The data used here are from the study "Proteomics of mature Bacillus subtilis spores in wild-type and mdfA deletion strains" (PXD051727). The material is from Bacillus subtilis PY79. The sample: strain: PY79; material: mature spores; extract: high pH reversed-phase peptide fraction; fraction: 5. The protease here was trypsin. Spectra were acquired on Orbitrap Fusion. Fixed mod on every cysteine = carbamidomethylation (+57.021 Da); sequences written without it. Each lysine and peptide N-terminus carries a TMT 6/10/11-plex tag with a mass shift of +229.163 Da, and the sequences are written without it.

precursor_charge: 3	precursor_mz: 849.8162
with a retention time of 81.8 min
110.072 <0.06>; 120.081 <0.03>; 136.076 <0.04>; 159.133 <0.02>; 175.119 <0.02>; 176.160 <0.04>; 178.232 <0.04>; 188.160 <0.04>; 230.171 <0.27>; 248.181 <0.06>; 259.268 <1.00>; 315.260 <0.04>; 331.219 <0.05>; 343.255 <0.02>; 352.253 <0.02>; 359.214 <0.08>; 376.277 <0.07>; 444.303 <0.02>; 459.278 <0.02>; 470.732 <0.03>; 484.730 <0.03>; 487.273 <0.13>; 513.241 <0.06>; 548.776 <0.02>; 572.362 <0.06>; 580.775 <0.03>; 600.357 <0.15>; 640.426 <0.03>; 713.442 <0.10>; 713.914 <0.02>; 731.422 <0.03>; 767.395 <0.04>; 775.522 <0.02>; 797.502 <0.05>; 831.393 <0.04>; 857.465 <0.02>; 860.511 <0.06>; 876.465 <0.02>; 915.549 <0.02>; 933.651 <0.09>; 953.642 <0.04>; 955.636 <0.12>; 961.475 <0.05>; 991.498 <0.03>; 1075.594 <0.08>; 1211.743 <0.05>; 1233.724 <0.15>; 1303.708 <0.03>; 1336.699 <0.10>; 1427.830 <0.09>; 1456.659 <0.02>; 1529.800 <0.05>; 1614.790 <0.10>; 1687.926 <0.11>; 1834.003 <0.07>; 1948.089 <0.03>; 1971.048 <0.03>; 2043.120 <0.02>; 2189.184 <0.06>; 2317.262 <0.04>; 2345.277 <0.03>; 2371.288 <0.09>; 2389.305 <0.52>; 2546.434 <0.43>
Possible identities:
1. EQLIFPEIDYDKVTK plus a sodium ion in place of a proton (+21.982 Da), site not determined: 0.90
Ions assigned: {"imm(F)": 120.081, "imm(Y)": 136.076, "cleaved tag": 230.171, "a1": 331.219, "b1": 359.214, "y1": 376.277, "a2": 459.278, "b2": 487.273, "a3": 572.362, "b3": 600.357, "b4": 713.442, "y8²⁺": 731.422, "b5": 860.511, "y4": 933.651, "y6": 1233.724, "b11": 1614.790, "y10": 1687.926, "y12": 1948.089}